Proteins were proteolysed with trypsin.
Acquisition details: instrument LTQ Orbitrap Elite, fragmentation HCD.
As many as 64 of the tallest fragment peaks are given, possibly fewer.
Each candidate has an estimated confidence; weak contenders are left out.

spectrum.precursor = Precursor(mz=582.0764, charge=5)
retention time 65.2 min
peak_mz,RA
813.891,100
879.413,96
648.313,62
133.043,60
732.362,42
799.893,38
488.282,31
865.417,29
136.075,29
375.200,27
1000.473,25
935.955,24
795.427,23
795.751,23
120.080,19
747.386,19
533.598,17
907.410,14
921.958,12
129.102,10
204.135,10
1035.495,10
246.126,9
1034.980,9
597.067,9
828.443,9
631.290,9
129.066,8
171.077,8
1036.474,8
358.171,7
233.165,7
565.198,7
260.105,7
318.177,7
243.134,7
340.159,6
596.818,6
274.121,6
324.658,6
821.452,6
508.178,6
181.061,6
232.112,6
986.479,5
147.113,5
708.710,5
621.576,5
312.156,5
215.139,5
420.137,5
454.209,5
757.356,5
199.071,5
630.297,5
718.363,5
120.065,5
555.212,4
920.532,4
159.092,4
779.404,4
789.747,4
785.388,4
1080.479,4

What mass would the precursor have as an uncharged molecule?
Subtract 1.00728 from the m/z and multiply the result by 5: 2905.346 Da.

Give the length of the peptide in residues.
The peptide has 25 residues.

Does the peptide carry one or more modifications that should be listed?
Yes, it bears carbamidomethylation on C18 and carbamidomethylation on C20.

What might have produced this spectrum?
IGDTWRRPHETGGYMLEC(cam)VC(cam)LGNGK
Conf.: 99%

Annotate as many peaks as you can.
y1-H2O+ 129.102 | immonium C(cam) 133.043 | immonium Y 136.075 | y1+ 147.113 | immonium W 159.092 | y2+ 204.135 | int(LE-CO) 215.139 | int(C(cam)V-CO) 232.112 | int(LE) 243.134 | int(C(cam)L-CO) 246.126 | int(C(cam)V) 260.105 | int(C(cam)L) 274.121 | y3+ 318.177 | y6++ 324.658 | y4-NH3+ 358.171 | y4+ 375.200 | int(C(cam)VC(cam)) 420.137 | y8++ 454.209 | y5+ 488.282 | y6-NH3+ 631.290 | y6+ 648.313 | b13++ 732.362 | y7+ 747.386 | b14++ 813.891 | b15++ 879.413 | y8+ 907.410 | b16++ 935.955 | b17++ 1000.473 | b18++ 1080.479

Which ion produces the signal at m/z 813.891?
The ion b14++ accounts for m/z 813.891: the first 14 residues (IGDTWRRPHETGGY), charge 2+.

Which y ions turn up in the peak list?
y1, y2, y3, y4, y5, y6, y7 and y8.